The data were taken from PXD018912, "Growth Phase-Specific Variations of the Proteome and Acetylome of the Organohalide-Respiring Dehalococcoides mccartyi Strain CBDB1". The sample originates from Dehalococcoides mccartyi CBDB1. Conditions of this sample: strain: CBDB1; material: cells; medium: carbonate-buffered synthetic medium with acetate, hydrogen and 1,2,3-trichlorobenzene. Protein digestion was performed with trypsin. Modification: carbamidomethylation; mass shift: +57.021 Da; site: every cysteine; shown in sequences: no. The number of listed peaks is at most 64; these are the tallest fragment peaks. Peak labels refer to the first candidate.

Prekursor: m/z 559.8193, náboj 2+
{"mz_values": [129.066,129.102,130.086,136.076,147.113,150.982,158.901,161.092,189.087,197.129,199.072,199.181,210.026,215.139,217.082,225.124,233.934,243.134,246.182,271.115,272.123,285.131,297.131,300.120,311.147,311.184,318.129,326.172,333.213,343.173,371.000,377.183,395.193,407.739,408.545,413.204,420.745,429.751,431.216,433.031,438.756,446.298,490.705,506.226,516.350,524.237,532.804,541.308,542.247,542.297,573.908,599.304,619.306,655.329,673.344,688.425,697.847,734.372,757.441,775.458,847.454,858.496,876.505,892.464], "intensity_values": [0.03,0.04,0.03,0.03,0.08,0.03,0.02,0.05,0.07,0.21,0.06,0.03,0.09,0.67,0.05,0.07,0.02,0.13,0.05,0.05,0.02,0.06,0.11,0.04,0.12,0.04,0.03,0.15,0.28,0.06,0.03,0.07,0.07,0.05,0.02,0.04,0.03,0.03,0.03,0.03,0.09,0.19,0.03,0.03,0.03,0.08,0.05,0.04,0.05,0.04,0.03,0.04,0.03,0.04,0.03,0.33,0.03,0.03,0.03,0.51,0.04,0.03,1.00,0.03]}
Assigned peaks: y1+ 147.11, y2+ 246.18, y3+ 333.21, y4+ 446.30, y6+ 688.43, y7+ 775.46, y8+ 876.51, y8++ 438.76, b2+ 243.13, b4+ 431.22, b6+ 673.34, y1-H2O+ 129.10, y1-NH3+ 130.09, y7-H2O+ 757.44, y8-H2O+ 858.50, y8-H2O++ 429.75, b2-H2O+ 225.12, b3-H2O+ 326.17, b4-H2O+ 413.20, b5-H2O+ 542.25, b6-H2O+ 655.33, a2+ 215.14, int(TS-CO) 161.09, int(TS) 189.09, int(SE-H2O) 199.07, int(SE) 217.08, int(TSE-H2O) 300.12, int(TSE) 318.13
Top candidate: EITSEIISVK, near certain
Modified residues: none
Molecular formula: C49H87N11O18
Monoisotopic mass: 1117.6231 Da
Share of listed intensity explained: 71%
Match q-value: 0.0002
Protein match: CBS domain protein (cbdbA904, A0A916P4Y4)
Location: 95-104
Organism: Dehalococcoides mccartyi